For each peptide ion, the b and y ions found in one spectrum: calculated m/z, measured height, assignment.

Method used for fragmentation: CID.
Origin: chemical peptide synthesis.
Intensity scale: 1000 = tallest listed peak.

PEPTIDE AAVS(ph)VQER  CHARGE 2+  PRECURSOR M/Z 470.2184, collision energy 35
143.081 (50) b2+
175.119 (100) y1+
242.150 (100) b3+
304.162 (140) y2+
399.181 (1000) y6++
409.148 (20) b4+
432.220 (510) y3+
434.700 (140) y7++
508.217 (50) b5+
531.289 (110) y4+
636.275 (40) b6+
698.287 (440) y5+
765.318 (30) b7+
797.355 (130) y6+

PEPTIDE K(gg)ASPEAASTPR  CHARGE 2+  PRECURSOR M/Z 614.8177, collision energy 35
272.172 (110) y2+
314.182 (480) b2+
366.188 (10) y7++
373.219 (110) y3+
401.214 (390) b3+
414.714 (10) y8++
458.230 (30) y9++
460.251 (260) y4+
493.749 (20) y10++
527.762 (40) b10++
531.289 (200) y5+
602.326 (140) y6+
627.310 (40) b5+
698.347 (80) b6+
731.368 (60) y7+
769.384 (170) b7+
828.421 (1000) y8+
856.416 (80) b8+
915.453 (940) y9+
957.464 (100) b9+
986.490 (50) y10+

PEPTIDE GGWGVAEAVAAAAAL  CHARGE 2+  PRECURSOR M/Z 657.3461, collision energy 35
203.139 (83) y2+
345.213 (83) y4+
358.151 (42) b4+
416.250 (42) y5+
457.219 (1000) b5+
487.287 (167) y6+
528.257 (167) b6+
586.356 (83) y7+
728.336 (83) b8+
827.405 (208) b9+
857.473 (42) y10+
898.442 (42) b10+
956.541 (125) y11+
969.479 (250) b11+
1040.516 (208) b12+
1111.553 (583) b13+
1182.590 (125) b14+

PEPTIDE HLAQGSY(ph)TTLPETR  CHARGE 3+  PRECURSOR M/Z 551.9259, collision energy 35
175.119 (10) y1+
251.150 (140) b2+
276.167 (40) y2+
308.177 (40) y5++
358.701 (10) y6++
405.209 (20) y3+
409.224 (40) y7++
419.168 (20) b7++
450.246 (20) b4+
469.692 (80) b8++
502.262 (1000) y4+
507.267 (70) b5+
520.216 (200) b9++
530.739 (90) y8++
574.255 (10) y9++
576.758 (250) b10++
594.299 (10) b6+
602.766 (20) y10++
615.346 (110) y5+
625.284 (10) b11++
702.314 (30) y12++
716.394 (40) y6+
740.329 (20) b13++
817.441 (30) y7+
837.329 (30) b7+
938.377 (20) b8+
1039.424 (60) b9+
1152.509 (40) b10+

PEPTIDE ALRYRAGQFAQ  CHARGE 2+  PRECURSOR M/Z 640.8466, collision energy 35
185.128 (12) b2+
218.114 (83) y2+
330.701 (24) b5++
341.230 (190) b3+
365.182 (71) y3+
366.219 (24) b6++
394.730 (83) b7++
458.759 (143) b8++
493.241 (60) y4+
504.293 (48) b4+
532.293 (310) b9++
548.786 (131) y9++
550.262 (83) y5+
567.812 (1000) b10++
605.328 (250) y10++
621.299 (83) y6+
660.394 (83) b5+
731.431 (60) b6+
777.400 (119) y7+
788.453 (36) b7+
940.464 (357) y8+
1063.580 (214) b9+
1134.617 (24) b10+

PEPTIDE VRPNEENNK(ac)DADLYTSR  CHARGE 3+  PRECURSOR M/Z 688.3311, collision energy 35
256.177 (150) b2+
262.151 (70) y2+
353.230 (10) b3+
363.199 (370) y3+
413.209 (20) y7++
420.204 (30) b7++
467.272 (30) b4+
470.722 (30) y8++
477.225 (90) b8++
526.262 (900) y4+
555.775 (100) y9++
562.278 (1000) b9++
596.315 (100) b5+
612.796 (250) y10++
619.792 (590) b10++
639.346 (420) y5+
655.310 (590) b11++
669.818 (120) y11++
712.824 (510) b12++
725.358 (150) b6+
734.339 (50) y12++
754.373 (570) y6+
769.366 (460) b13++
798.860 (20) y13++
825.410 (530) y7+
839.401 (150) b7+
850.897 (440) b14++
901.421 (140) b15++
904.408 (850) y15++
940.437 (950) y8+
944.937 (30) b16++
953.444 (110) b8+
1110.543 (110) y9+
1123.549 (30) b9+
1224.585 (20) y10+
1238.576 (10) b10+